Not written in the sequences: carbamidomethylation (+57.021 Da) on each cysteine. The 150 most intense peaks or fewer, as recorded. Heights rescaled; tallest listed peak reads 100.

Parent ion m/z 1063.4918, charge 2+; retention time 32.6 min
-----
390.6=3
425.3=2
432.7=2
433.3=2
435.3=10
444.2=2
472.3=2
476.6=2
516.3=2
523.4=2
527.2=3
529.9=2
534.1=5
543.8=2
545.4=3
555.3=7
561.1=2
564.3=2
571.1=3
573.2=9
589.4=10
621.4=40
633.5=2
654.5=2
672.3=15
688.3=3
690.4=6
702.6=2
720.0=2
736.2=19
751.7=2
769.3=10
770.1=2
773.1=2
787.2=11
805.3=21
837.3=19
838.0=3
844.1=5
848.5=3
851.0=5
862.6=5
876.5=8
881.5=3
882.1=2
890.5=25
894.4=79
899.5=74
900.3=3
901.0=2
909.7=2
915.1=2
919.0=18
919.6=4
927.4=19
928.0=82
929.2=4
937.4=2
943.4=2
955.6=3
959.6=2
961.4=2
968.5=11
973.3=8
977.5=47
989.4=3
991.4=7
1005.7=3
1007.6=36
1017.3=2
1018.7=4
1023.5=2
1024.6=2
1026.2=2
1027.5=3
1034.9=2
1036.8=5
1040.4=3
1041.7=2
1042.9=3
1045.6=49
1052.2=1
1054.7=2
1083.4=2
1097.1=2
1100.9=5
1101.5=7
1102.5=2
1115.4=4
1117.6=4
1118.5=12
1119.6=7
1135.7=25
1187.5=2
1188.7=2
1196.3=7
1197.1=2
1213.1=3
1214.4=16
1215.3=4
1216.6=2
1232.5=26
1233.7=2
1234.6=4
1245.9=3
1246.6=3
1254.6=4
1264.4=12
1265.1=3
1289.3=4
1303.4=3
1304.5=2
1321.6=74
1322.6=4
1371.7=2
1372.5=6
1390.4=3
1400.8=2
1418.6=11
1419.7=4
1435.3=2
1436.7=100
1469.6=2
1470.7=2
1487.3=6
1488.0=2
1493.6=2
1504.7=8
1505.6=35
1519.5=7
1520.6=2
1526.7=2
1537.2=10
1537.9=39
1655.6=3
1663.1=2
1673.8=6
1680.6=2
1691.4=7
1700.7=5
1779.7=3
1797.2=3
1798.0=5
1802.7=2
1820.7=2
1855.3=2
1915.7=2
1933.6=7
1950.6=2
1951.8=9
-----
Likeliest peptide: GDVGPYTN(+0.98)GEQLGTDGEFLR
Probability correct: 99%
Mods: deamidation on N8; Formula: C91H136N24O35; Calculated mass: 2124.9600 Da; Intensity explained: 72%; Bonds covered: 17 of 19; Species: Acetobacterium wieringae; Observed mass: 2124.969 Da; Order not shown by the fragments: G1-D2, F18-L19
Interpreted peaks: 1436.7 (y13); 928.0 (y17 2+); 894.4 (y8); 899.5 (y16 2+); 1321.6 (y12); 977.5 (y18 2+); 621.4 (y5); 1537.9 (y14); 1007.6 (y9); 1505.6 (b15); 1232.5 (b12); 890.5 (y16-H2O 2+); 1135.7 (y10); 805.3 (b8); 837.3 (y7); 736.2 (y6); 919.0 (y17-H2O 2+); 1214.4 (b12-H2O); 672.3 (b7-H2O); 1264.4 (y11); 1118.5 (y10-NH3); 968.5 (y18-H2O 2+); 1418.6 (y13-H2O); 787.2 (b8-H2O); 769.3 (y14 2+); 435.3 (y3); 589.4 (b6); 1951.8 (b19); 973.3 (b10-H2O); 876.5 (y8-H2O); 991.4 (b10); 1101.5 (b11-H2O); 690.4 (b7); 1372.5 (b14-H2O); 1673.8 (b17-H2O); 1700.7 (y15); 1215.3 (b12-H2O isotope); 1117.6 (y10-H2O); 1322.6 (y12 isotope); 1779.7 (y16-H2O); 1246.6 (y11-H2O); 989.4 (y9-H2O); 571.1 (b6-H2O); 564.3 (y4)

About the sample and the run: The study covers Acetobacterium wieringae and Anaerotignum neopropionicum DSM 3847. Sample details: strain: Acetobacterium wieringae strain JM + Anaerotignum neopropionicum DSM 3847; material: cell pellet; treatment: carbon monoxide with 20 mM acetate; medium: basal medium with 1 mM formate, 0.1 g/L yeast extract, 20 mM acetate, CO/N2/CO2 (50:30:20) headspace; time: day 4; extract: SDS lysate, in-gel trypsin digest; fraction: gel slice 1. Cleaved with trypsin. MS instrument: LTQ Orbitrap | fragmentation: CID. MS2 resolution: low (0.5 m/z tolerance).